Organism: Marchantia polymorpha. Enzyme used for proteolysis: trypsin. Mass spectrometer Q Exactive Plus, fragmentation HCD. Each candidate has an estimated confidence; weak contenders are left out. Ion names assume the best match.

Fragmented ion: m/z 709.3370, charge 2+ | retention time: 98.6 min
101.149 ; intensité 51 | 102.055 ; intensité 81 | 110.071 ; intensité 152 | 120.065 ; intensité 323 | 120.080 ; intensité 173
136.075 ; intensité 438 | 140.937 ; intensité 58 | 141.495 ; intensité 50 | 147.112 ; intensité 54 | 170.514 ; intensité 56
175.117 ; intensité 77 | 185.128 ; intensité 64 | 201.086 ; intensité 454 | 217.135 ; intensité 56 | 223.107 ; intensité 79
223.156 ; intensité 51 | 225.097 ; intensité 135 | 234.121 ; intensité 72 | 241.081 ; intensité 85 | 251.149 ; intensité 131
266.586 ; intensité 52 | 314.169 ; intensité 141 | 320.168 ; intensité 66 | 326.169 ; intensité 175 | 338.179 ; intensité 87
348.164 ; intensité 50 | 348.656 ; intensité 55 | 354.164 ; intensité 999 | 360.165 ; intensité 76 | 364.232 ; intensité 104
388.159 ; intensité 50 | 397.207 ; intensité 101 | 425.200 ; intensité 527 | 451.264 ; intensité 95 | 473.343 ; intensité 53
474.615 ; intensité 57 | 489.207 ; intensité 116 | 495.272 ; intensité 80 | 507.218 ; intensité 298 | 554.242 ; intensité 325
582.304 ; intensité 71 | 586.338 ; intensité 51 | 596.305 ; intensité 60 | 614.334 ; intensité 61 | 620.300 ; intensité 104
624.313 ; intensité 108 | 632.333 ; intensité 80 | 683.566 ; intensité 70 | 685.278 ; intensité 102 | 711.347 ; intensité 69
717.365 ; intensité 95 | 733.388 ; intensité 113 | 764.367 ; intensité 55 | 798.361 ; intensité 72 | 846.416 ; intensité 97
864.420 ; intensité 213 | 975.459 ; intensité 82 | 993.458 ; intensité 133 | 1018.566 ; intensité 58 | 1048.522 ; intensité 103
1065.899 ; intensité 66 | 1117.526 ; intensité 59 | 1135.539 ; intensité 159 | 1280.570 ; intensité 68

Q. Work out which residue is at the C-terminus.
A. Threonine [T].

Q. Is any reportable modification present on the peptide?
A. Yes, record cyclisation to pyroglutamate on the N-terminus.

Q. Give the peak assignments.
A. [(102.055, "y1-H2O"), (110.071, "H immonium"), (120.065, "y1"), (136.075, "Y immonium"), (185.128, "int. LA"), (201.086, "int. AE"), (223.156, "int. LH-CO"), (225.097, "int. HS"), (241.081, "b2"), (251.149, "int. LH"), (314.169, "int. ELA"), (320.168, "int. LHS-H2O"), (326.169, "a3"), (338.179, "int. LHS"), (354.164, "b3"), (364.232, "int. ILH"), (388.159, "int. HSY"), (397.207, "a4"), (425.200, "b4"), (451.264, "int. ILHS"), (489.207, "y4-H2O"), (495.272, "int. MILH"), (507.218, "y4"), (554.242, "b5"), (620.300, "y5"), (685.278, "b6"), (733.388, "y6"), (798.361, "b7"), (846.416, "y7-H2O"), (864.420, "y7"), (975.459, "y8-H2O"), (993.458, "y8"), (1048.522, "b9"), (1117.526, "b10-H2O"), (1135.539, "b10"), (1280.570, "b11-H2O")]

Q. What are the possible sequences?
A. (pyro)-QELAEMILHSYT
Posterior probability: 99%

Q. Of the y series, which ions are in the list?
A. y1, y4, y5, y6, y7 and y8.

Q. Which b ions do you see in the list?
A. b2, b3, b4, b5, b6, b7, b9 and b10.

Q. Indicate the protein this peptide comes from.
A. Xylose isomerase (MARPO_0030s0071, A0A2R6X8B0), residues 482 to 493.